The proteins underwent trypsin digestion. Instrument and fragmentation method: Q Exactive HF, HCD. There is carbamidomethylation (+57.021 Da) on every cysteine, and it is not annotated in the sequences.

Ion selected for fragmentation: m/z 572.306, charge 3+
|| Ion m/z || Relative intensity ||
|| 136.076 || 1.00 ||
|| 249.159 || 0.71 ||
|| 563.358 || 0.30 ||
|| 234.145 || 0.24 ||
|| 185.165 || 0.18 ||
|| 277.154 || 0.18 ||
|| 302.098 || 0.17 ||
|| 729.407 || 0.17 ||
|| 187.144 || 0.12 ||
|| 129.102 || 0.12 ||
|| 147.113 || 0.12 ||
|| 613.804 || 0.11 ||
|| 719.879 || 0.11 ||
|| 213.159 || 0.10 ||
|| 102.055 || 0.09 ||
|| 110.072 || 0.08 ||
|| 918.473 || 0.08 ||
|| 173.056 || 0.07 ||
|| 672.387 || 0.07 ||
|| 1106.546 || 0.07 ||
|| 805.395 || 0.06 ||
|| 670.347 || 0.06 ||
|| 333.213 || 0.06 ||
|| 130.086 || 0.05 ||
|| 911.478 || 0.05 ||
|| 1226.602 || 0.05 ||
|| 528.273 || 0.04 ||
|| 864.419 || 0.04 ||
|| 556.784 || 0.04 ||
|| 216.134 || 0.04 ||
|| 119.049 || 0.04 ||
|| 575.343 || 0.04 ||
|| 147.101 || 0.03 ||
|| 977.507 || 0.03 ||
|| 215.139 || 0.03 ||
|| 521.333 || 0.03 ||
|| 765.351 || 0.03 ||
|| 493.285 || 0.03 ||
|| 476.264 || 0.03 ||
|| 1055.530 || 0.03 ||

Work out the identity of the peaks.
immonium Y: 136.076
a2: 249.159
y2: 234.145
internal IV-CO: 185.165
b2: 277.154
y1-H2O: 129.102
y1: 147.113
y11²⁺: 613.804
y13²⁺: 719.879
internal IV: 213.159
immonium E: 102.055
immonium H: 110.072
y8: 918.473
y7: 805.395
y12²⁺: 670.347
y3: 333.213
y1-NH3: 130.086
y11: 1226.602
y9²⁺: 528.273
y10²⁺: 556.784
y2-H2O: 216.134
y5: 575.343
y9: 1055.530

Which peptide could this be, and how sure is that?
YIVINGHLDDIEVSK - 0.99

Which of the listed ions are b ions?
b2.